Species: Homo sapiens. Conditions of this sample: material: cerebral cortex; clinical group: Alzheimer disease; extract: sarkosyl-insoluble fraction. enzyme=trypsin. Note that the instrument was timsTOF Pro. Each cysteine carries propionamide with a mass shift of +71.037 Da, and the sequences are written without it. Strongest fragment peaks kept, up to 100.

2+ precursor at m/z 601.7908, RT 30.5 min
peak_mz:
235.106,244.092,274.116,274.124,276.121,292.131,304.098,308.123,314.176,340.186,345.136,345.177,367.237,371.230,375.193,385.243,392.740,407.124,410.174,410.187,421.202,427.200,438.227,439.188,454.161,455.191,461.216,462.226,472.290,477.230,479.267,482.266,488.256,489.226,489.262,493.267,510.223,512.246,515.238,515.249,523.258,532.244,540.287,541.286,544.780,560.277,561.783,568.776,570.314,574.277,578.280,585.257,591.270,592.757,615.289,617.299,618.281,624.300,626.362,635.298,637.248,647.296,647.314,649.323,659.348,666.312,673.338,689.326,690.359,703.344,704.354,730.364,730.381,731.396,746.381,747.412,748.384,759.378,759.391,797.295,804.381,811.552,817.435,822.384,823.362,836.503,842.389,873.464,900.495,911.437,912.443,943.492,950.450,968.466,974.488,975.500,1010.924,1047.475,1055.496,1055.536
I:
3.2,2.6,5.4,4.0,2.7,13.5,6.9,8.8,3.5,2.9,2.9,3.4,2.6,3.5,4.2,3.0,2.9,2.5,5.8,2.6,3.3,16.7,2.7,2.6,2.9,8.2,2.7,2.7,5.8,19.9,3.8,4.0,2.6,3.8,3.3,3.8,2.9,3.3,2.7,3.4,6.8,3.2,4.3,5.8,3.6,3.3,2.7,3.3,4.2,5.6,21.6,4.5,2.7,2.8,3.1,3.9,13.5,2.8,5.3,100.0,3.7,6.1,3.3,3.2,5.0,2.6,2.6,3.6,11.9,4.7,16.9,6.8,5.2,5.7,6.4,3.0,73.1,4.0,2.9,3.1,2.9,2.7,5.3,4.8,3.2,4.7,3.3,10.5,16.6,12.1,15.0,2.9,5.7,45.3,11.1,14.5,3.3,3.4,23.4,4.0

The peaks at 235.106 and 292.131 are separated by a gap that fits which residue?
Difference 57.025, in line with glycine (G) (residue mass 57.021).

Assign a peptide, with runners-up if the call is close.
FSGYLGTDQSK - 0.99

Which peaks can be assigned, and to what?
235.106	b2
244.092	DQ internal
274.116	b3-H2O
292.131	b3
308.123	SGY internal
345.177	y3-NH3
427.200	a4
455.191	b4
477.230	y4
578.280	y5
618.281	y6-NH3
635.298	y6
730.381	y7-H2O
748.384	y7
823.362	b8-H2O
911.437	y8
950.450	y9-H2O
968.466	y9
1055.496	y10

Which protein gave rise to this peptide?
S-formylglutathione hydrolase (ESD, P10768), residues 188 to 198.